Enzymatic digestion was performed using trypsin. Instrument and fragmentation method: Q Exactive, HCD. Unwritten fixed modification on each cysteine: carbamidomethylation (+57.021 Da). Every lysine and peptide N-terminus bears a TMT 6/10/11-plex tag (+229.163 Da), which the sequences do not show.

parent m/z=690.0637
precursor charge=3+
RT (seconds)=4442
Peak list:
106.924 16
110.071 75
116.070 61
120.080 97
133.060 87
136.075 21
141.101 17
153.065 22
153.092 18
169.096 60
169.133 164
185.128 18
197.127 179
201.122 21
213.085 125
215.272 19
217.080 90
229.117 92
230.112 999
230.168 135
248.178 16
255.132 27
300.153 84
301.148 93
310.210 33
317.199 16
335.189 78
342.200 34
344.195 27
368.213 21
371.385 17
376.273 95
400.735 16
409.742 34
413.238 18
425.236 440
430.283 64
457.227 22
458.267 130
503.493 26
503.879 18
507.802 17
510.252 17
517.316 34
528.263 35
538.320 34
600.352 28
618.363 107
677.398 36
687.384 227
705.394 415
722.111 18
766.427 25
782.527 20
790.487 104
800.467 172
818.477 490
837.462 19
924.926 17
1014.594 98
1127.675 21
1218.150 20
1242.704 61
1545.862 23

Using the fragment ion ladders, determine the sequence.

The 3+ precursor ion, m/z 690.0637, has neutral mass 2067.169 Da.

y ions read from the C-terminal end; the starting point is water plus a proton (19.018):
y1 133.060: +114.042 = N
y2 230.112: +97.052 = P
y3 301.148: +71.036 = A
End of the y ladder to MH+: 1767.03 = a stretch of undetermined residues

Stepping through the b ions from the N-terminus, beginning from a proton (1.007):
b1 317.199: +316.192 = S with the terminal +229.16
b2 430.283: +113.084 = L/I
b3 517.316: +87.033 = S
b4 618.363: +101.047 = T
b5 705.394: +87.031 = S
b6 818.477: +113.083 = L/I
b8 1014.594: +196.117 = possibly P + V
b9 1127.675: +113.081 = L/I
b10 1242.704: +115.029 = D

Joining the ladders at b 1242.704 and y 301.148: 525.33 = a stretch of undetermined residues

Partial sequence: SLSTSL[196.117]LD[525.33]APN. Mass does not tell L from I, so L stands for either.

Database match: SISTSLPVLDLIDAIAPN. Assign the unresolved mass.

PV weighs 196.121, for the gap of 196.117.
LIDAI weighs 525.316, for the gap of 525.33.
The peptide's calculated mass is 2067.167 Da.

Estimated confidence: confident, 99%
Identified fragments:
- 133.060: y1
- 230.112: y2
- 301.148: y3
- 317.199: b1
- 430.283: b2
- 517.316: b3
- 618.363: b4
- 705.394: b5
- 818.477: b6
- 1014.594: b8
- 1127.675: b9
- 1242.704: b10
- 213.085: y2-NH3
- 600.352: b4-H2O
- 687.384: b5-H2O
- 800.467: b6-H2O
- 677.398: a5
- 790.487: a6
- 141.101: internal AP-CO
- 169.096: internal AP
- 169.133: internal PV-CO
- 185.128: internal AI
- 197.127: internal PV
- 201.122: internal IS
- 229.117: internal LD
- 300.153: internal IDA
- 310.210: internal LPV
- 342.200: internal LDL
- 413.238: internal LIDA
- 425.236: internal PVLD
- 457.227: internal DLID
- 538.320: internal PVLDL
- 230.168: tag ion